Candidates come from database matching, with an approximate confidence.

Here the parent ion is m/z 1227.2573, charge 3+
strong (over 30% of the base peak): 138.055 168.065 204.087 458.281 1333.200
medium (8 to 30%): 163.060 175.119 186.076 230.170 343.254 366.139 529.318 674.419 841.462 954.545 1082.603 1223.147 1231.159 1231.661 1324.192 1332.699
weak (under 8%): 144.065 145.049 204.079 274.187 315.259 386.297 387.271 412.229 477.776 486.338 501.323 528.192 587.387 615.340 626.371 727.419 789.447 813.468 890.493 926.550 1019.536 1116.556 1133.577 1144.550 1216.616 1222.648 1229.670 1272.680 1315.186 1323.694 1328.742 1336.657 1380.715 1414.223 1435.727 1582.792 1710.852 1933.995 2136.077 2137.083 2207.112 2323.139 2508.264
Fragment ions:
y1 +R 175.119
y2 +V 274.187
y3 +L 387.271
y4 +V 486.338
y5 +T 587.387
y6 +S 674.419
y7 +D 789.447
y8 +T 890.493
y9 +E 1019.536
y10 +N 1133.577
b1 +[+229.1629]-L 343.254
b2 +D 458.281
b3 +A 529.318
b4 +P 626.371
b5 +T 727.419
b6 +N 841.462
b7 +L 954.545
b8 +Q 1082.603
b9 +F 1229.670
b10 +V 1328.742
y10-NH3 1116.556
a1 315.259
a3 501.323
a6 813.468
a7 926.550
ox HexNAc fragment 138.055
ox HexNAc fragment 144.065
ox HexNAc-2H2O 168.065
ox HexNAc-H2O 186.076
ox HexNAc 204.087
ox HexHexNAc 366.139
ox Hex2HexNAc 528.192
Y0++ 1231.159
Y1++ 1332.699
whole tag 230.170
Y0++ 13C 1231.661
Y1++ 13C 1333.200
Leading candidate: [+229.1629]-LDAPTNLQFVN[+1216.4229]ETDSTVLVR selected as M+2
Confidence in the match: strong
Other possibilities: none
Mods: a TMT 6/10/11-plex tag on the N-terminus and an N-glycan of composition HexNAc2Hex5 on N11 | Explained intensity: 85% | Cleavages seen: 19 of 19 | Protein: Fibronectin (FN1, P02751) | Position in protein: 997-1016 | Organism: Homo sapiens | Observed mass: 3678.750 Da (M+2 peak) | Order not shown by the fragments: none

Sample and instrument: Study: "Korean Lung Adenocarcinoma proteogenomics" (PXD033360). Source organism: Homo sapiens. Sample details: material: lung tissue; clinical group: never-smoker lung adenocarcinoma without EGFR or ALK alteration; extract: tryptic peptides, high-pH reversed-phase fraction, global proteome; fraction: 8. enzyme=trypsin. Spectra were recorded on Q Exactive using HCD fragmentation.